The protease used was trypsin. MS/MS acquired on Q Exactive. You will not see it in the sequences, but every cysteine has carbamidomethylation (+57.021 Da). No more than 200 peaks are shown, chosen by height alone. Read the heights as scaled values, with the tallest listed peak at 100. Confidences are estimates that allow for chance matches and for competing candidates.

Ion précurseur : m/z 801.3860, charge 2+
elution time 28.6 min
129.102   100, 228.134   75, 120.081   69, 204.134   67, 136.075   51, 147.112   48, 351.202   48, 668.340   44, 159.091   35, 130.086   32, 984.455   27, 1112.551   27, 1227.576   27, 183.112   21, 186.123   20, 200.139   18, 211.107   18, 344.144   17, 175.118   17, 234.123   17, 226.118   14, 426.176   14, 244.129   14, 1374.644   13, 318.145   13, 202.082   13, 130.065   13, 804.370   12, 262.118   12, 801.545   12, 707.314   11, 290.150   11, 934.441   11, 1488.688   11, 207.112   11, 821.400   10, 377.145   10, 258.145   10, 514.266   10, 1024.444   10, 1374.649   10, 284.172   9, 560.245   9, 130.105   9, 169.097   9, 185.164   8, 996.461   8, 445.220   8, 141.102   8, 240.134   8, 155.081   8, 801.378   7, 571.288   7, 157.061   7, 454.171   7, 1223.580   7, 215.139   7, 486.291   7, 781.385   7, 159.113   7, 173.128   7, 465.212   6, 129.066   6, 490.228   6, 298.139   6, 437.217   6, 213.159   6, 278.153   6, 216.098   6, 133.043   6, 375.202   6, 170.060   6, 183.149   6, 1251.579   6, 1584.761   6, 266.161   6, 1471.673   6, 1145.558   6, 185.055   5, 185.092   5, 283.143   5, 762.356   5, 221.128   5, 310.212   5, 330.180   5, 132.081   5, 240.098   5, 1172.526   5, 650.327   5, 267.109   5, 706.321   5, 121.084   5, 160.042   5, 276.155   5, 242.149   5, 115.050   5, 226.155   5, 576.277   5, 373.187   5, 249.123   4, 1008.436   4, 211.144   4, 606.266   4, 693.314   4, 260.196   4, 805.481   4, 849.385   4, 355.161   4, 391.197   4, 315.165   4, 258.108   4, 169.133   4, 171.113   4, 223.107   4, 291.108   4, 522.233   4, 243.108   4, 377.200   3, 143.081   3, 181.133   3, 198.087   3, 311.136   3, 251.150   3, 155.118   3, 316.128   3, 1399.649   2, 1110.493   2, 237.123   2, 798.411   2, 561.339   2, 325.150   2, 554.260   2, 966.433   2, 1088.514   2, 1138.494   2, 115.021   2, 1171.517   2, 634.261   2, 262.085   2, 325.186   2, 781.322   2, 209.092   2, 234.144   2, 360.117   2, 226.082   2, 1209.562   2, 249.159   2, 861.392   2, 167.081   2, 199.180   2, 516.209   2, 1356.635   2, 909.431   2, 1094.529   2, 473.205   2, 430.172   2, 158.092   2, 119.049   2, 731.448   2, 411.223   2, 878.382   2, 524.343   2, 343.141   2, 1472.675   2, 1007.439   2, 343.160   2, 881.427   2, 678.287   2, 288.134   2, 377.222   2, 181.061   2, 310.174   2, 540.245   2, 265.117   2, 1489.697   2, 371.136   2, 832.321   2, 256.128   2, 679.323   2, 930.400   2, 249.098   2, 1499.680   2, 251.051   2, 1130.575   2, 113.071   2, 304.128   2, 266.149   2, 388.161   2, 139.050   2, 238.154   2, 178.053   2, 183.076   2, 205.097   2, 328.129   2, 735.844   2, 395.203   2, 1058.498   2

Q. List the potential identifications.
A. INFDKYH[+15.9949]PGYFGK
Assignment confidence: strong, 90%

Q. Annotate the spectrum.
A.
120.081,imm F
121.084,imm F isotope
129.102,y1-H2O
130.086,y1-NH3
130.105,y1-H2O isotope
136.075,imm Y
147.112,y1
155.081,int PG
186.123,y2-H2O
200.139,a2
204.134,y2
205.097,int FG
211.107,b2-NH3
228.134,b2
234.123,int NF-CO
244.129,int DK
262.118,int NF
283.143,int YF-CO
311.136,int YF
318.145,int PGY
351.202,y3
375.202,b3
377.145,int NFD
391.197,b6++
445.220,int KYH[+15.9949]
465.212,int PGYF
473.205,b4-NH3
490.228,b4
514.266,y4
522.233,int PGYFG
554.260,y5-NH3
560.245,int DKYH[+15.9949]
571.288,y5
668.340,y6
735.844,y12-H2O++
781.385,b6
804.370,y7-NH3
821.400,y7
934.441,b7
984.455,y8
1088.514,b9
1112.551,y9
1209.562,y10-H2O
1223.580,a10
1227.576,y10
1251.579,b10
1356.635,y11-H2O
1374.649,y11
1471.673,y12-NH3
1472.675,y12-NH3 isotope
1488.688,y12
1489.697,y12 isotope